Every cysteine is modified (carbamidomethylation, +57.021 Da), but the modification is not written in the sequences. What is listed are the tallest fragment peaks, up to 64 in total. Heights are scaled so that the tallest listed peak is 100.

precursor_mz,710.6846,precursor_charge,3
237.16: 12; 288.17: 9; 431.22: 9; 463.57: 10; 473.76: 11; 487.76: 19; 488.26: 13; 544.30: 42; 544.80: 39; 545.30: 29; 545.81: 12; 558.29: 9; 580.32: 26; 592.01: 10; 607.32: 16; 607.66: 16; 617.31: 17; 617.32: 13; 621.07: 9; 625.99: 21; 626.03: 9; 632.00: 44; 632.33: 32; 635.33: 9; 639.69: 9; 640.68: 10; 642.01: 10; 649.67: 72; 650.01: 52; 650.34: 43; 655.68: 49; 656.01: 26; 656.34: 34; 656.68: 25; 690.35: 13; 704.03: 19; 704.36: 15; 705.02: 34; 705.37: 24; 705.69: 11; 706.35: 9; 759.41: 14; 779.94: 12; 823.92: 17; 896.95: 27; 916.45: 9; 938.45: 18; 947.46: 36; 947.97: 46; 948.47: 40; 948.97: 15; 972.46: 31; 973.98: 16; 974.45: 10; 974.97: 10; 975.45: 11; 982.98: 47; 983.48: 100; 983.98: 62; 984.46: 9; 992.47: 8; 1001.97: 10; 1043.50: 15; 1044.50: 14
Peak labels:
237.16	y2 +AF
972.46	y8
1043.50	y9 +A
635.33	y11^2+ +LI
1001.97	y18^2+
431.22	b8^2+
974.45	b9 +L
487.76	b9^2+
544.30	b10^2+ +I
896.95	b16^2+
947.46	b17^2+ +T
632.00	b17^3+
983.48	b18^2+ +A
655.68	b18^3+
705.02	precursor-H2O^3+
Proposed sequence: KMADKDGDLIATKEEFTAF 90%
PTMs: none | Elemental formula: C94H148N22O32S | Calculated monoisotopic mass: 2129.0351 Da | Error: -1.5 ppm | Share of listed intensity explained: 30% | Cleavages seen: 8 of 18 | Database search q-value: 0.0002 | Source protein: Calumenin (CALU, O43852) | Protein positions: 161-179 | Protein's organism: Homo sapiens

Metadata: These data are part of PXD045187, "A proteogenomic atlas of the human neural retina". Material from Homo sapiens was analysed. The sample: material: neural retina; clinical group: healthy (no visual impairment). Proteolytic enzyme: chymotrypsin. The instrument in this experiment was timsTOF Pro 2. Fragment tolerance: 0.5 m/z.